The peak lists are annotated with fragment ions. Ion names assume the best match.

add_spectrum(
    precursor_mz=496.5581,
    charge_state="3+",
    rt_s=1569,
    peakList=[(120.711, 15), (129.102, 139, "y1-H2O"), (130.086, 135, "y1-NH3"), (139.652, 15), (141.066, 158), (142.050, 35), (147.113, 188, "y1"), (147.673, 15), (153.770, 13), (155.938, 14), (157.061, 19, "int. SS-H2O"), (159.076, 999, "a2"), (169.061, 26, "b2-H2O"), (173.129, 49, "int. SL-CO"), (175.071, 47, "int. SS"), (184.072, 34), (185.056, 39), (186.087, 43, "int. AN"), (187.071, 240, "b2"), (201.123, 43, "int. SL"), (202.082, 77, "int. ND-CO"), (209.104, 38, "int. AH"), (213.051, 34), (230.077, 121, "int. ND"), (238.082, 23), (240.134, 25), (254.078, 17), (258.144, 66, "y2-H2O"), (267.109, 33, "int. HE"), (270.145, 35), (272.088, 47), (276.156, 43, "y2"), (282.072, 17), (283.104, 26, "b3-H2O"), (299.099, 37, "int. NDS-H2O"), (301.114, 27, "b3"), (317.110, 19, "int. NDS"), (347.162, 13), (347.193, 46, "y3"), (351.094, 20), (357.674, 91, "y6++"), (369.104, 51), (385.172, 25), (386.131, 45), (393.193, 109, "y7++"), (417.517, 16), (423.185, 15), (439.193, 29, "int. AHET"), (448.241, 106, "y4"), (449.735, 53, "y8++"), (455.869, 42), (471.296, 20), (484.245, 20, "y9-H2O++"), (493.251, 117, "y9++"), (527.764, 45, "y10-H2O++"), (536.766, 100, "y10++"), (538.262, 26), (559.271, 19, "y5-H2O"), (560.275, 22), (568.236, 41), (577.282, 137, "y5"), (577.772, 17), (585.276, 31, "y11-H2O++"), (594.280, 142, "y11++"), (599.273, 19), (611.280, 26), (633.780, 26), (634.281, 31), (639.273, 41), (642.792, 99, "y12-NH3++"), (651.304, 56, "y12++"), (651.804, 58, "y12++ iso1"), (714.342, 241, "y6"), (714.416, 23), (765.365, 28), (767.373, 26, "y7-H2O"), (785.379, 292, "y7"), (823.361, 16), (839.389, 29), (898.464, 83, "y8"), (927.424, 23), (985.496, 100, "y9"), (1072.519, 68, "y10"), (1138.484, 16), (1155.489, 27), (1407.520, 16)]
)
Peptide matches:
#1 DANDSSLAHETAEK (high, 99%)
Formula: C59H94N18O27
Error: -0.7 ppm
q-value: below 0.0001
Neutral mass: 1486.652 Da

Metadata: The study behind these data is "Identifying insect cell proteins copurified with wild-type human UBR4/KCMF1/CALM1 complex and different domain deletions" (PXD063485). Sample from Trichoplusia ni. Sample conditions: strain: High Five cells; material: purified recombinant human UBR4/KCMF1/CALM1 complex with copurified insect proteins; extract: HisTrap affinity and size-exclusion purification. For digestion, trypsin was used. Measured on Orbitrap Exploris 480 (HCD).